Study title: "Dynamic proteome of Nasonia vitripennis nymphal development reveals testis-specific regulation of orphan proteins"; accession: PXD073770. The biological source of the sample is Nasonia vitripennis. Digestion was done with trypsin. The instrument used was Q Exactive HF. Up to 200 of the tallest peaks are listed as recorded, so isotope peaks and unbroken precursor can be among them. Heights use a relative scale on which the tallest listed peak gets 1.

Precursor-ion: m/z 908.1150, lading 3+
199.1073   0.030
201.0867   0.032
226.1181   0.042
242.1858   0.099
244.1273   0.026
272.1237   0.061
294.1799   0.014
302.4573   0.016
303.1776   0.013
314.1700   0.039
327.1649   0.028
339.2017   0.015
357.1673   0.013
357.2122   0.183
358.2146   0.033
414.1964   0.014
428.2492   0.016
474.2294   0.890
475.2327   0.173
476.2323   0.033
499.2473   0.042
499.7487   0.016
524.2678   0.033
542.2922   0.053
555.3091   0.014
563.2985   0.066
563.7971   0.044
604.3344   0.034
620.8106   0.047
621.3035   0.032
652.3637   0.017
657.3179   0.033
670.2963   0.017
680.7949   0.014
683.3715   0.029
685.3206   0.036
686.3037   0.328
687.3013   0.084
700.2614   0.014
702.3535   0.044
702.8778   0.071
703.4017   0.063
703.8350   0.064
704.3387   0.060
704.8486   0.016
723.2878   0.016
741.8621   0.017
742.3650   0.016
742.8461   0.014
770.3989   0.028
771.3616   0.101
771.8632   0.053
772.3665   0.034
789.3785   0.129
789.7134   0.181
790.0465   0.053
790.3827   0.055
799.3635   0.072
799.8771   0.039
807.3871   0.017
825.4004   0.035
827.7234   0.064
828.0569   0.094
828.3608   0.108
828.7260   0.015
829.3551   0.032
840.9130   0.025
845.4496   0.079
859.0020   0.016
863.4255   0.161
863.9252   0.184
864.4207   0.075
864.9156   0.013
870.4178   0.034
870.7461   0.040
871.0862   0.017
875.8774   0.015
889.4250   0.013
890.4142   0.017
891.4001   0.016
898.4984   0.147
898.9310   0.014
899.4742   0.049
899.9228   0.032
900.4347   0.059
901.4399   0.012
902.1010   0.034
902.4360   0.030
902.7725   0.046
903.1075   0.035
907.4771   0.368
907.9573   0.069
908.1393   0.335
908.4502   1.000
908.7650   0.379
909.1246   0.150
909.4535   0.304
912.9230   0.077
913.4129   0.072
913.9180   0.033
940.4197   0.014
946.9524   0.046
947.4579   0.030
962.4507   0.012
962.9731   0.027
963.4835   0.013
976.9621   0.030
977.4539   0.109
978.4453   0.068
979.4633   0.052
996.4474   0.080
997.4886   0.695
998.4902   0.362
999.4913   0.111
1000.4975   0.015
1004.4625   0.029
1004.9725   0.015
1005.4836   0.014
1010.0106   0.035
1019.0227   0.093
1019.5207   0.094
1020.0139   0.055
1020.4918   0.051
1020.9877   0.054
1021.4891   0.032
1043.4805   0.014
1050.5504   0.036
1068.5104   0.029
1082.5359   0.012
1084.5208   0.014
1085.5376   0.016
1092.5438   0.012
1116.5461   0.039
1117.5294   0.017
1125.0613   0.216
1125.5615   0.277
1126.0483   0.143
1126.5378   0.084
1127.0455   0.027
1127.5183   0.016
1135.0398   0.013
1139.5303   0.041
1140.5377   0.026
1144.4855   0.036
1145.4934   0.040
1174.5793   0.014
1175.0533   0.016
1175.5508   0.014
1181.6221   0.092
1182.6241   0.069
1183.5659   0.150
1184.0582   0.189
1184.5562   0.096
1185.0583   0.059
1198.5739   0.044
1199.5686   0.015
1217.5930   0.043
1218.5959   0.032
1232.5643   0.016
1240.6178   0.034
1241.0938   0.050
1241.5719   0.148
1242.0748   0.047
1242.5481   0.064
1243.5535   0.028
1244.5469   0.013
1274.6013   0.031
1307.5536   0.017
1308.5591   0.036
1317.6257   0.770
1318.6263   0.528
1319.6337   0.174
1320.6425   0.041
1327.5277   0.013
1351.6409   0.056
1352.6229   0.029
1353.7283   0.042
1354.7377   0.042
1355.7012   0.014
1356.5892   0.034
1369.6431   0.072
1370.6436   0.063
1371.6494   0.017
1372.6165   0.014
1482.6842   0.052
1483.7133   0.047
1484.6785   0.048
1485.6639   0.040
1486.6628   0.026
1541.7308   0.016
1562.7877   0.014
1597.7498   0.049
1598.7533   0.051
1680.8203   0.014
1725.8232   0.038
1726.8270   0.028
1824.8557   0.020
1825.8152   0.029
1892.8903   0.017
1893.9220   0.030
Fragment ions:
y4: 474.2294
y6 +PD: 686.3037
y8 +TI: 900.4347
y9 +P: 997.4886
y9++: 499.2473
y10++ +K: 563.2985
y11 +D: 1240.6178
y11++: 620.8106
y13 +WD: 1541.7308
y13++: 771.3616
y16 +PAD: 1824.8557
y16++: 912.9230
y17++ +K: 976.9621
y18++ +S: 1020.4918
y19++ +Q: 1084.5208
y20++ +T: 1135.0398
y21++ +P: 1183.5659
y21+++: 789.3785
y22++ +D: 1241.0938
y22+++: 827.7234
y23+++ +K: 870.4178
b2 +IK: 242.1858
b3 +D: 357.2122
b5 +PT: 555.3091
b6 +Q: 683.3715
b7 +S: 770.3989
b8 +K: 898.4984
b11 +PAD: 1181.6221
b13++ +WD: 741.8621
b14 +D: 1597.7498
b14++: 799.3635
b15 +K: 1725.8232
b15++: 863.4255
b18++ +PTI: 1019.0227
b20++ +PD: 1125.0613
b23++ +PSD: 1274.6013
y9-H2O: 979.4633
y20-H2O++: 1126.0483
y21-H2O++: 1174.5793
y21-NH3++: 1175.0533
y22-NH3++: 1232.5643
b3-H2O: 339.2017
b18-H2O++: 1010.0106
b20-NH3++: 1116.5461
parent-H2O+++: 902.1010
int. PT: 199.1073
int. KD: 244.1273
int. PTQ: 327.1649
int. PTQS: 414.1964
int. PTIPD: 524.2678
int. PTQSK: 542.2922
b3 isotope: 358.2146
y4 isotope: 475.2327
y4 2nd isotope: 476.2323
y9++ isotope: 499.7487
y10++ isotope: 563.7971
y6 isotope: 687.3013
b13++ isotope: 742.3650
y13++ isotope: 771.8632
y13++ 2nd isotope: 772.3665
y21+++ isotope: 789.7134
y21+++ 2nd isotope: 790.0465
y21+++ 3rd isotope: 790.3827
y22+++ isotope: 828.0569
b15++ isotope: 863.9252
b15++ 2nd isotope: 864.4207
b15++ 3rd isotope: 864.9156
y23+++ isotope: 870.7461
y23+++ 2nd isotope: 871.0862
y8 isotope: 901.4399
parent-H2O+++ isotope: 902.4360
parent-H2O+++ 2nd isotope: 902.7725
parent-H2O+++ 3rd isotope: 903.1075
y9 isotope: 998.4902
y9 2nd isotope: 999.4913
y9 3rd isotope: 1000.4975
b18++ isotope: 1019.5207
b18++ 2nd isotope: 1020.0139
y18++ isotope: 1020.9877
y18++ 2nd isotope: 1021.4891
b20++ isotope: 1125.5615
y21-NH3++ isotope: 1175.5508
b11 isotope: 1182.6241
y21++ isotope: 1184.0582
y21++ 2nd isotope: 1184.5562
y21++ 3rd isotope: 1185.0583
b14 isotope: 1598.7533
b15 isotope: 1726.8270
Shortlist:
1. IKDPTQSKPADWDDKPTIPDPSDR [99%]
Mods: none
Calculated mass: 2721.3246 Da
Bond coverage: 16 of 23
Measured neutral mass: 2721.323 Da
Order taken from the database: P9-D11, W12-D13, T17-I18, P19-D20, P21-D23